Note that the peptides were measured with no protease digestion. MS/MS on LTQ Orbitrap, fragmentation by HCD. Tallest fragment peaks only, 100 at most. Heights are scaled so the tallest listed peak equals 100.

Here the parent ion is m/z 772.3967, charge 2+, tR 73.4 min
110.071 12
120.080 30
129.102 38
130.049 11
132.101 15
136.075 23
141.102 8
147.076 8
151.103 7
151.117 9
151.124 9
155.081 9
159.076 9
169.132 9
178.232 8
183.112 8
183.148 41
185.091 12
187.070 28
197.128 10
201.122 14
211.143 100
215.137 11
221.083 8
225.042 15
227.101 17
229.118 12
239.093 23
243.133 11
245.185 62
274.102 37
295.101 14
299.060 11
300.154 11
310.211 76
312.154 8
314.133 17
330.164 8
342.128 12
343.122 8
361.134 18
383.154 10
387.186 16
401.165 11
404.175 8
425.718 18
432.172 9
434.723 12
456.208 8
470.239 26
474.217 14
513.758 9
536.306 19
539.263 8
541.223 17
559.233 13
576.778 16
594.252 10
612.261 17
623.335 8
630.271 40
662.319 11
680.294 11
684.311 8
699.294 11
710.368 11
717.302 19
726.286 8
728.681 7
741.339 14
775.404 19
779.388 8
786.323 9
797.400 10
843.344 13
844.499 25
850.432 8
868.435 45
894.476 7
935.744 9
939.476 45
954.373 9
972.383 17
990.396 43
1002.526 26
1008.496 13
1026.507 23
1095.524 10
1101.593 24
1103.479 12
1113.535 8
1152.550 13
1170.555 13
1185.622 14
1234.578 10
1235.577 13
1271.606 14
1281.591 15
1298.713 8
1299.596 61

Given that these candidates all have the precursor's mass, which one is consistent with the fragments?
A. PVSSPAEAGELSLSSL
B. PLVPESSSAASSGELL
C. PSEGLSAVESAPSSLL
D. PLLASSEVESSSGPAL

B, namely PLVPESSSAASSGELL. For the b and y ions, the match counts are 2 for A, 15 for B, 5 for C and 2 for D.

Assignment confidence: 99%
Assignments: y1 (132.101), a2 (183.148), b2 (211.143), y2 (245.185), int(SGE) (274.102), int(GEL) (300.154), b3 (310.211), int(PES) (314.133), int(SSGE) (361.134), int(SGEL) (387.186), int(PESS) (401.165), b5 (536.306), int(PESSSA) (559.233), b6 (623.335), b7 (710.368), b8-H2O (779.388), b8 (797.400), b9-H2O (850.432), b9 (868.435), b10 (939.476), b11 (1026.507), b12-H2O (1095.524), b12 (1113.535), b13-H2O (1152.550), b13 (1170.555), y13 (1234.578), y13 isotope (1235.577), a14 (1271.606), b14-H2O (1281.591), b14 (1299.596)